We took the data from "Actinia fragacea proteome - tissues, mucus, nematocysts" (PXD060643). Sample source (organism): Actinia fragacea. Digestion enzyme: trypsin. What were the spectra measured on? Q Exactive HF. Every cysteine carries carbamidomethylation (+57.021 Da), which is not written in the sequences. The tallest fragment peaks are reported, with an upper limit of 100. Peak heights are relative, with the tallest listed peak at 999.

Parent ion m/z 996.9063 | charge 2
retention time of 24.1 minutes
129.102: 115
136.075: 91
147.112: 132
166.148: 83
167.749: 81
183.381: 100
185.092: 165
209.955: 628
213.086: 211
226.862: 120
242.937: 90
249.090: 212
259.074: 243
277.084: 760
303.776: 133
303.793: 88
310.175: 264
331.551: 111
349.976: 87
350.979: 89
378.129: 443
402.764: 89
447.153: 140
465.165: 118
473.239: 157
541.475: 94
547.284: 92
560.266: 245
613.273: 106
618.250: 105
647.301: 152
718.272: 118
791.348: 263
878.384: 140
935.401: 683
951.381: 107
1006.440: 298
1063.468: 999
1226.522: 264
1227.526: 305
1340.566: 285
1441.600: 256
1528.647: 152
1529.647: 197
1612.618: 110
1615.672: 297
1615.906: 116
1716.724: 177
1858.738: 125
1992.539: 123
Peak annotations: [(147.11, "y1 +K"), (310.18, "y2 +Y"), (473.24, "y3 +Y"), (560.27, "y4 +S"), (647.30, "y5 +S"), (791.35, "y7 +GS"), (878.38, "y8 +S"), (935.40, "y9 +G"), (1006.44, "y10 +A"), (1063.47, "y11 +G"), (1226.52, "y12 +Y"), (1340.57, "y13 +N"), (1441.60, "y14 +T"), (1528.65, "y15 +S"), (1615.67, "y16 +S"), (1716.72, "y17 +T"), (277.08, "b2 +M(+15.99)E"), (378.13, "b3 +T"), (465.17, "b4 +S"), (129.10, "y1-H2O"), (213.09, "b2-CH4SO"), (259.07, "b2-H2O"), (447.15, "b4-H2O"), (249.09, "a2"), (136.08, "immonium Y"), (1227.53, "y12 M+1"), (1529.65, "y15 M+1")]
Peptide call: M(+15.99)ETSSTNYGAGSGSSSYYK 99%
Precursor error: -3.7 ppm | Share of listed intensity explained: 72% | Backbone bonds with an ion: 16 of 18 | Source protein: Major antigen-like (LOC116302485, A0A6P8ILG1) | Neutral mass: 1991.798 Da